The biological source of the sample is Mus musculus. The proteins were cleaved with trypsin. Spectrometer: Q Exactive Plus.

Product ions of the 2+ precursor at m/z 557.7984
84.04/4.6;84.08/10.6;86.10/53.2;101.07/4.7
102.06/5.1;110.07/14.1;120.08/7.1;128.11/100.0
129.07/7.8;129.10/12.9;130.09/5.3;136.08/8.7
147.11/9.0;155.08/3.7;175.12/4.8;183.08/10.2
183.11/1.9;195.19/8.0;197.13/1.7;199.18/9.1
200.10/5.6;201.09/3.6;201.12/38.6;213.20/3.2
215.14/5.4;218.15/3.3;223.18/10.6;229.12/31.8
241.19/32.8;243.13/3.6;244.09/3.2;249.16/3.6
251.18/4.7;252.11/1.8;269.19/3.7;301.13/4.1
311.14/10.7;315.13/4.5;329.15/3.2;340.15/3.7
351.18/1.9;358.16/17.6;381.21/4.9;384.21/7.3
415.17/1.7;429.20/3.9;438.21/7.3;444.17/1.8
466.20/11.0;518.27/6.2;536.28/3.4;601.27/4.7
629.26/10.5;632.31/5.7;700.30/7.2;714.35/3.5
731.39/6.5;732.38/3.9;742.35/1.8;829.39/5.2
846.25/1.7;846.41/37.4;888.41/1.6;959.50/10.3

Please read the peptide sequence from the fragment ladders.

Since the precursor at m/z 557.7984 has charge 2+, its neutral mass is 1113.582 Da.

From a start of water plus a proton (19.018), the y ions read from the C-terminal end:
y1 147.11: +128.09 = K
y2 218.15: +71.04 = A
y3 381.21: +163.06 = Y
y4 518.27: +137.06 = H
y5 632.31: +114.04 = N
y6 731.39: +99.08 = V
y7 846.41: +115.02 = D
y8 959.50: +113.09 = L/I
MH+ minus the last y ion: 155.09 = L/I with the terminal +42.01

The b ions, taken from the N-terminus, build up from a proton (1.007):
b? 269.19: +268.18 = a stretch of undetermined residues
b? 384.21: +115.02 = D

The peptide (ac)-LIDVNHYAK is the match, with a theoretical mass of 1113.582 Da. The ladders do not distinguish L from I.

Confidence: 85%
Matched peaks:
Imm-K-NH3 84.08
Imm-L/I 86.10
Imm-H 110.07
a(1) 128.11
y(1)-H2O 129.10
y(1)-NH3 130.09
Imm-Y 136.08
y(1) 147.11
y(2)-NH3 201.12
y(2) 218.15
int(ID) 229.12
a(2) 241.19
b(2)-H2O 251.18
int(NH) 252.11
b(2) 269.19
int(HY) 301.13
int(DVN) 329.15
int(VNH) 351.18
y(3) 381.21
b(3) 384.21
int(NHY) 415.17
int(DVNH) 466.20
y(4) 518.27
y(5) 632.31
y(6)-NH3 714.35
y(6) 731.39
y(7)-NH3 829.39
y(7) 846.41
y(8) 959.50